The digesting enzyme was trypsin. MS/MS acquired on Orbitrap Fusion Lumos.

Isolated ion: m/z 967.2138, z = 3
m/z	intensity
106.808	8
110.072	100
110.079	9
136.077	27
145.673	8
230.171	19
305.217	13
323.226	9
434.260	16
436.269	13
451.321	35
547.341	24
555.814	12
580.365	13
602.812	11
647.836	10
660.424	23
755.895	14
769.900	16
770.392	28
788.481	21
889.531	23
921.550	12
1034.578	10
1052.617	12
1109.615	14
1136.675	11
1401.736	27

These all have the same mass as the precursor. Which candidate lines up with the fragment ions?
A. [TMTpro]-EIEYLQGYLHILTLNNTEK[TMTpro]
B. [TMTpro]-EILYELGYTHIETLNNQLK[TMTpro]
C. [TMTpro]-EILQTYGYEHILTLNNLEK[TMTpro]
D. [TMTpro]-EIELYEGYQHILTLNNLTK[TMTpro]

Answer: C

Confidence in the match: secure, 99%
Marked peaks:
110.072	H immonium
136.077	Y immonium
305.217	cleaved tag
434.260	b1
451.321	y1
547.341	b2
580.365	y2
660.424	b3
769.900	b10++
788.481	b4
889.531	b5
921.550	y5
1034.578	b6-H2O
1109.615	b7
1401.736	b9